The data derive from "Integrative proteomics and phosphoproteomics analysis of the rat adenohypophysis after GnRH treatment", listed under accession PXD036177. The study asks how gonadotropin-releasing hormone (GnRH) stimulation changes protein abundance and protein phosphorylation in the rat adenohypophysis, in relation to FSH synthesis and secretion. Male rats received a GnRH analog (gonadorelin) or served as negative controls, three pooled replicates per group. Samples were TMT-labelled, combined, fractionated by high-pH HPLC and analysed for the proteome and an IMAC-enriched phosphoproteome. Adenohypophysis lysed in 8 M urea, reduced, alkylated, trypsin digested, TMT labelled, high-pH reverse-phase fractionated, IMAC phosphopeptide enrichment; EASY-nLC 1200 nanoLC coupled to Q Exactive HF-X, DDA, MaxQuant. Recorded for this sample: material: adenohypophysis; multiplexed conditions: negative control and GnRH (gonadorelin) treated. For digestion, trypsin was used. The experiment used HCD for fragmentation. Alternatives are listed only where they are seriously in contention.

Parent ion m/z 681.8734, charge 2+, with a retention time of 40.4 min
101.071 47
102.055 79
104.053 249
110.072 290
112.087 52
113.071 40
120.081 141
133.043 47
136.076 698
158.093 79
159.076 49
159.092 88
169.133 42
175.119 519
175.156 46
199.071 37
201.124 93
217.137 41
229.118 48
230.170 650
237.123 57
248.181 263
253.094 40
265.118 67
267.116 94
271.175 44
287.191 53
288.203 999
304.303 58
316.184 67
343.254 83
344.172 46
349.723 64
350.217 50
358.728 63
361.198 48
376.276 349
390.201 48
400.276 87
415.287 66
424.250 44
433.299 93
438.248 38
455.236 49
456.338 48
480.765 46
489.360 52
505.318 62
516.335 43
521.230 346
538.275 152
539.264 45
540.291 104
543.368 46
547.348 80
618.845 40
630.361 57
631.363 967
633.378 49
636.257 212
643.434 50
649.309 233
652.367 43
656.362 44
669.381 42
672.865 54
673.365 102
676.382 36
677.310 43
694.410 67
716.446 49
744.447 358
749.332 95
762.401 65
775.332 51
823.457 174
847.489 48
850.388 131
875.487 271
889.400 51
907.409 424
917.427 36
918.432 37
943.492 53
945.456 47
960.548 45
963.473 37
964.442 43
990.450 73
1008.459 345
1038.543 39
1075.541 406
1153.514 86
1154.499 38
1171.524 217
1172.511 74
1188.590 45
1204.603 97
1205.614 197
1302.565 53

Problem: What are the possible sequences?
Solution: [+229.1629]-GLFFEHDLR
Confidence: 0.99

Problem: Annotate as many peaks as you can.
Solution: 288.203 y2; 230.170 tag ion; 175.119 y1; 1075.541 b7; 110.072 immonium H; 823.457 b5; 538.275 b7^2; 120.081 immonium F; 540.291 y4; 673.365 p-NH3^2; 400.276 b2; 547.348 b3; 158.093 y1-NH3; 102.055 immonium E; 694.410 b4; 672.865 p-H2O^2; 287.191 b1; 112.087 immonium R-NH3; 945.456 y7-H2O; 480.765 b6^2; 271.175 y2-NH3; 963.473 y7

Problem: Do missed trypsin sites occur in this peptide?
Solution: Missed cleavages: none.